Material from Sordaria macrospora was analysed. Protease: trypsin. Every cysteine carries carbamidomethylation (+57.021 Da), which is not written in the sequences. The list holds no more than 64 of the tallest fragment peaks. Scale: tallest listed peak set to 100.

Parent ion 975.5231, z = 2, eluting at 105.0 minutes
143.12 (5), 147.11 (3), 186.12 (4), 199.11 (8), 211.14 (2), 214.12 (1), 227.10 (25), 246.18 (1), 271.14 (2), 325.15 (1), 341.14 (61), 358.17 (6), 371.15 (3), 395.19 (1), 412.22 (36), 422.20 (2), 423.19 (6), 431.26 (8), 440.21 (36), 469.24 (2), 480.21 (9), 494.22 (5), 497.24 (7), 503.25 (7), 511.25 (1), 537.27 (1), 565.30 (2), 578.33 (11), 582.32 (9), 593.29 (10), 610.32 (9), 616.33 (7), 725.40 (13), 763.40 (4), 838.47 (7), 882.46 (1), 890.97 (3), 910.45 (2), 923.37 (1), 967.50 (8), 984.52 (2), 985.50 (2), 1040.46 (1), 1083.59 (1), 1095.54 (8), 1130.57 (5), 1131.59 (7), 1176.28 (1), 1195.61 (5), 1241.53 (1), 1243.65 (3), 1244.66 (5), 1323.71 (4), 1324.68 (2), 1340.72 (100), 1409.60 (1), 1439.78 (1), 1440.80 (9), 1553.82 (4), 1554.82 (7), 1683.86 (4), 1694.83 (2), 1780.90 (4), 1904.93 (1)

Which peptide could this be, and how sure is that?
GIPENVPLYEIFFGQVK 99%

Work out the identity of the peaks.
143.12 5 a(2)
147.11 3 y(1)
186.12 4 ?
199.11 8 ?
211.14 2 ?
214.12 1 ?
227.10 25 ?
246.18 1 y(2)
271.14 2 ?
325.15 1 ?
341.14 61 internal PEN
358.17 6 ?
371.15 3 ?
395.19 1 ?
412.22 36 ?
422.20 2 ?
423.19 6 ?
431.26 8 y(4)
440.21 36 internal PENV
469.24 2 ?
480.21 9 ?
494.22 5 b(5)-NH3
497.24 7 ?
503.25 7 internal PLYE
511.25 1 b(5)
537.27 1 internal EIFF
565.30 2 ?
578.33 11 y(5)
582.32 9 a(6)
593.29 10 b(6)-NH3
610.32 9 b(6)
616.33 7 internal PLYEI
725.40 13 y(6)
763.40 4 internal PLYEIF
838.47 7 y(7)
882.46 1 ?
890.97 3 ?
910.45 2 ?
923.37 1 ?
967.50 8 ?
984.52 2 ?
985.50 2 ?
1040.46 1 ?
1083.59 1 ?
1095.54 8 b(10)-NH3
1130.57 5 y(9)
1131.59 7 ?
1176.28 1 ?
1195.61 5 ?
1241.53 1 ?
1243.65 3 ?
1244.66 5 ?
1323.71 4 y(11)-NH3
1324.68 2 ?
1340.72 100 y(11)
1409.60 1 ?
1439.78 1 y(12)
1440.80 9 ?
1553.82 4 y(13)
1554.82 7 y(13) 13C
1683.86 4 ?
1694.83 2 ?
1780.90 4 ?
1904.93 1 ?

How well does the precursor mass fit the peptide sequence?
theoretical_mz=975.5222; error=+0.9 ppm.

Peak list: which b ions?
b5 and b6.